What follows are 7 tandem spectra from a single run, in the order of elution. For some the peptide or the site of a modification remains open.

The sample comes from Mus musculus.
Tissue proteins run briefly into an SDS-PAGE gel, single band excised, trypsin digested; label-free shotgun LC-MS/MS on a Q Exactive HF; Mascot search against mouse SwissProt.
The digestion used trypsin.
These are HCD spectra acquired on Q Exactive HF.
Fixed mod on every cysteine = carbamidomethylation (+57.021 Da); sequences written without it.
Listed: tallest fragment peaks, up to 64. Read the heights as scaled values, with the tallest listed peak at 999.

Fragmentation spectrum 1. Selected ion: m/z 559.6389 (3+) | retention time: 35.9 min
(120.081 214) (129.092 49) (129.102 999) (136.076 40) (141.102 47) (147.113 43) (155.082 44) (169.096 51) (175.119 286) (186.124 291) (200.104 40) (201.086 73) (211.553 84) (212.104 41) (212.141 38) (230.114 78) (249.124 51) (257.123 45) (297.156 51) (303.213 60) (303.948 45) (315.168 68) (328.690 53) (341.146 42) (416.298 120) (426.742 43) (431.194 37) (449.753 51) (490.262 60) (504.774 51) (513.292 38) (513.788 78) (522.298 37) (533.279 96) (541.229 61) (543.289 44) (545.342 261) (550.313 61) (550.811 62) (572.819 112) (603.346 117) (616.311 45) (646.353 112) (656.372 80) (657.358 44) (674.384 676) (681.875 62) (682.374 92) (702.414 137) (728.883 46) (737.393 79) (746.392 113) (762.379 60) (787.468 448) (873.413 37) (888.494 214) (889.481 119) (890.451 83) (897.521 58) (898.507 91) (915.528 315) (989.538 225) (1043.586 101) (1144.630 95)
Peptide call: GKQ[Deamidated]AFTQQIEELKR
Confidence: almost certain
PTMs: deamidation on Q3
Elemental formula: C73H121N21O24
Theoretical neutral mass: 1675.8893 Da
Order not shown by the fragments: G1-K2
Peak identities:
674.384 → y5
787.468 → y6
915.528 → y7
186.124 → b2
175.119 → y1
545.342 → y4
120.081 → immonium F
416.298 → y3
746.392 → y12++
572.819 → y9++
646.353 → y10++
1043.586 → y8
533.279 → b5
1144.630 → y9
682.374 → y11++ iso1
898.507 → y7-NH3
890.451 → b8
656.372 → y5-H2O
737.393 → y12-H2O++
513.788 → y8-NH3++
230.114 → internal-TQ
201.086 → internal-Q[Deamidated]A
315.168 → b3
681.875 → y11++
303.213 → y2
762.379 → b7
897.521 → y7-H2O
328.690 → y5-H2O++
169.096 → b2-NH3
449.753 → y7-NH3++
297.156 → b3-H2O
249.124 → internal-FT
257.123 → internal-QQ
616.311 → b6-H2O
657.358 → y5-NH3
212.104 → internal-TQ-H2O
513.292 → y8-H2O++
522.298 → y8++
873.413 → b8-NH3

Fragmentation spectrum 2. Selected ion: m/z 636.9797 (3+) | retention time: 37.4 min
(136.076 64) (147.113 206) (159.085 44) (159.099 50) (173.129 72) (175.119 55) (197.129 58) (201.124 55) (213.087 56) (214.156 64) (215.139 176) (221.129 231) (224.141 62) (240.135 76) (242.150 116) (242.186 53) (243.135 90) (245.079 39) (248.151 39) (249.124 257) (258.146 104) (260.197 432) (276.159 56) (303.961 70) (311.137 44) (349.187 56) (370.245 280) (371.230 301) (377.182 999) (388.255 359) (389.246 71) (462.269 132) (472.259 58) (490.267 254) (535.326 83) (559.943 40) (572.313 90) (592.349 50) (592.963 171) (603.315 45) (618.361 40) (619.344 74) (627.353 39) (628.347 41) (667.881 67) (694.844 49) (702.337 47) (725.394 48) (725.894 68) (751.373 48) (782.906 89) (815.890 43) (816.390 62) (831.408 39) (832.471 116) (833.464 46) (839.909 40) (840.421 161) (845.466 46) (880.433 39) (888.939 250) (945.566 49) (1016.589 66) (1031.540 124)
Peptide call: MPDDDGGDRIKGYVIEK picked at isotope +1
Confidence: almost certain
PTMs: none
Elemental formula: C81H130N22O29S
Theoretical neutral mass: 1906.9095 Da
Order not shown by the fragments: G6-V14
Peak identities:
371.230 → y3-H2O
888.939 → y16++
147.113 → y1
840.421 → y15++
258.146 → y2-H2O
782.906 → y14++
389.246 → y3
725.894 → y13++ iso1
667.881 → y12++
136.076 → immonium Y
276.159 → y2
349.187 → internal-KGY
725.394 → y13++
880.433 → y16-NH3++
831.408 → y15-H2O++

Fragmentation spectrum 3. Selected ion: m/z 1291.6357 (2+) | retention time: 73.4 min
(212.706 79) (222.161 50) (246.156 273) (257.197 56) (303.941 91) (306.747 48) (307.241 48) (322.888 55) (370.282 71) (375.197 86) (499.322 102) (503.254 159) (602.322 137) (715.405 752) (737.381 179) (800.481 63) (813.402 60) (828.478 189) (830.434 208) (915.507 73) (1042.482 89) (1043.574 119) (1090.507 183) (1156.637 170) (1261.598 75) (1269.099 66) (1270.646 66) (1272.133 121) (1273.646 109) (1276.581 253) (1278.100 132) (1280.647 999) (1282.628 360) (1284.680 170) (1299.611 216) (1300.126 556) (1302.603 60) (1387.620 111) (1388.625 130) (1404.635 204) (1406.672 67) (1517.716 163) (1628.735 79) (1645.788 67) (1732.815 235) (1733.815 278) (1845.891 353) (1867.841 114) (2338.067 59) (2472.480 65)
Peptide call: KKLETDISQIQGEMEDIVQEAR with a sodium ion in place of a proton (+21.982 Da) (unlocalised)
Confidence: highly likely
Peak identities:
715.405 → y6
1282.628 → p-H2O++
1845.891 → y16
1733.815 → y15 iso1
246.156 → y2
1276.581 → y11
1732.815 → y15
830.434 → y7
1404.635 → y12
1090.507 → y9
737.381 → b6
1517.716 → y13
503.254 → y4
602.322 → y5
1388.625 → y12-NH3 iso1
1867.841 → b16
1387.620 → y12-NH3
499.322 → b4
1042.482 → y18++
375.197 → y3
1628.735 → y14-NH3
370.282 → b3
1645.788 → y14
813.402 → y7-NH3
257.197 → b2

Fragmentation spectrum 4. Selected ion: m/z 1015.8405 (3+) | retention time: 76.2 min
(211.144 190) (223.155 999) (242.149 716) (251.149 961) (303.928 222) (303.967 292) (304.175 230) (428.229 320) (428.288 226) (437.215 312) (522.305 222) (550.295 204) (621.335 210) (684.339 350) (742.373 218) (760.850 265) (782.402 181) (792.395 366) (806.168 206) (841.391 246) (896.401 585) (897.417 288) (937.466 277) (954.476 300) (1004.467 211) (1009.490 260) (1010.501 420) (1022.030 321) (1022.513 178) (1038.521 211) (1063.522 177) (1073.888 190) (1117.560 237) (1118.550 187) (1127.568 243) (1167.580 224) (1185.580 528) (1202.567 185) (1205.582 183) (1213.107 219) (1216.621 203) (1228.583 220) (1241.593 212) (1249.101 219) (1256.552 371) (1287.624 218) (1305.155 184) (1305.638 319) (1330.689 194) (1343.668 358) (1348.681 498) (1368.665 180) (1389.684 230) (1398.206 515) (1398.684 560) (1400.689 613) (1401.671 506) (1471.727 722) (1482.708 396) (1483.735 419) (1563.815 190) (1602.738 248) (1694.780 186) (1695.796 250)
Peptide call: none found

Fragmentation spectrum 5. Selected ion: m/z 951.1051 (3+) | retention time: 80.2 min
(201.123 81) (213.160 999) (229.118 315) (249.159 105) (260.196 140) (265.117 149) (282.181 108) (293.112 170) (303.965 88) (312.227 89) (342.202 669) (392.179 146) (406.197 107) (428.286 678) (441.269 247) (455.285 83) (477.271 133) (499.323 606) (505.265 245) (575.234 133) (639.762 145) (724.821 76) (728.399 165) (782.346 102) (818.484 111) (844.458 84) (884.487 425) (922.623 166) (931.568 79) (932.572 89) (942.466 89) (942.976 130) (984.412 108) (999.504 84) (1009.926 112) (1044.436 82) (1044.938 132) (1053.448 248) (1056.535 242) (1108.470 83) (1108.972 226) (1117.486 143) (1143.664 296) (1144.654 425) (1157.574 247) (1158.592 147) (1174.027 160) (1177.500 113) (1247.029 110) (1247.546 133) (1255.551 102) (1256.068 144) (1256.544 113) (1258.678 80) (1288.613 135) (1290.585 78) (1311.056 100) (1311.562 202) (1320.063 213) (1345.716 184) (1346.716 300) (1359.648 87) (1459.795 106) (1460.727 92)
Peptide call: IVEYLQSYDEITAMTGDGVNDAPALK with a calcium ion in place of two protons (+37.947 Da); the site is not settled
Confidence: highly likely
Peak identities:
213.160 → b2
428.286 → y4
342.202 → b3
499.323 → y5
884.487 → y9
229.118 → internal-VE
1053.448 → y20++
1157.574 → y12
505.265 → b4
1056.535 → y11
1108.972 → y21-NH3++
1320.063 → y24++
1311.562 → y24-NH3++
293.112 → internal-EY
728.399 → y7
1174.027 → y22++
265.117 → internal-EY-CO
392.179 → internal-VEY
1117.486 → y21++
260.196 → y2
1288.613 → y13
477.271 → a4
1044.938 → y20-NH3++
1009.926 → y19++
1247.029 → y23-NH3++
282.181 → internal-PAL
406.197 → internal-EYL
1255.551 → y23++
1311.056 → y24-H2O++
1460.727 → y15
1359.648 → y14
999.504 → y10
1108.470 → y21-H2O++
1044.436 → y20-H2O++
201.123 → internal-VE-CO

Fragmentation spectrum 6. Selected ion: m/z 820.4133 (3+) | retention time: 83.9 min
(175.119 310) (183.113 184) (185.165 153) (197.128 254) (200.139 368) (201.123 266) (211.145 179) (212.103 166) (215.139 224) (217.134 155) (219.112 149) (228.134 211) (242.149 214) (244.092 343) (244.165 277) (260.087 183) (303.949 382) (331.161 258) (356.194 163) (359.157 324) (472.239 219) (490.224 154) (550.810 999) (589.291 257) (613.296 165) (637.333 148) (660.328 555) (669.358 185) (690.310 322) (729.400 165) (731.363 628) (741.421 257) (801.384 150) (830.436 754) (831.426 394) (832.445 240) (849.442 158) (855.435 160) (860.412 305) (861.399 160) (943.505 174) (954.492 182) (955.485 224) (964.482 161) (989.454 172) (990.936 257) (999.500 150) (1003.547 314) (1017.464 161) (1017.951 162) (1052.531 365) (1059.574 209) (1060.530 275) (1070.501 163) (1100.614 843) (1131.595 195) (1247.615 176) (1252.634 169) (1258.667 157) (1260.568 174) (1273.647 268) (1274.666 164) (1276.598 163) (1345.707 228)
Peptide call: EISFAYEVLSNPEKRELYDR picked at isotope +1
Confidence: less likely
Could also be: QTLPNLKNFMEHGLMVRCDR [less likely]
The fragments do not clearly separate these candidates.
Peak identities (top candidate):
660.328 → y10++
1052.531 → b9
175.119 → y1
215.139 → a2

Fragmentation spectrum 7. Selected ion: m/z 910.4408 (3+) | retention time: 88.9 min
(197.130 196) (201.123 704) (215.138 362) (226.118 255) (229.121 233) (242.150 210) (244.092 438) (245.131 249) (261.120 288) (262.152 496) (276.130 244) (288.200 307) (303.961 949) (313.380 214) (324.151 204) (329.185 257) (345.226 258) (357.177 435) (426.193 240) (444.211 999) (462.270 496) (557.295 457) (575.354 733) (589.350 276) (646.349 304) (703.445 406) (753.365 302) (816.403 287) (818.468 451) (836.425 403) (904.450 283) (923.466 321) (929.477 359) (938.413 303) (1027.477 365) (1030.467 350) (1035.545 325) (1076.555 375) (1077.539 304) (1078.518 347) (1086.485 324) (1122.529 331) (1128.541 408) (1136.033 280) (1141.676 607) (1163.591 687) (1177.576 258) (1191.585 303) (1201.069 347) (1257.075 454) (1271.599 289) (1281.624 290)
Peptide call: SLQDIIAILGM[Oxidation]DELSEEDKLTVSR plus a calcium ion in place of two protons (+37.947 Da), site not determined
Confidence: highly likely
Peak identities:
444.211 → b4
575.354 → y5
201.123 → b2
1163.591 → y10
462.270 → y4
262.152 → y2
557.295 → b5
818.468 → y7
244.092 → internal-QD
357.177 → internal-LQD
703.445 → y6
1076.555 → y9
215.138 → internal-LT
1030.467 → y18++
1078.518 → y19-NH3++
1201.069 → y21++
938.413 → y16++
904.450 → p-H2O+++
329.185 → b3
426.193 → b4-H2O
242.150 → internal-LQ
197.130 → internal-LT-H2O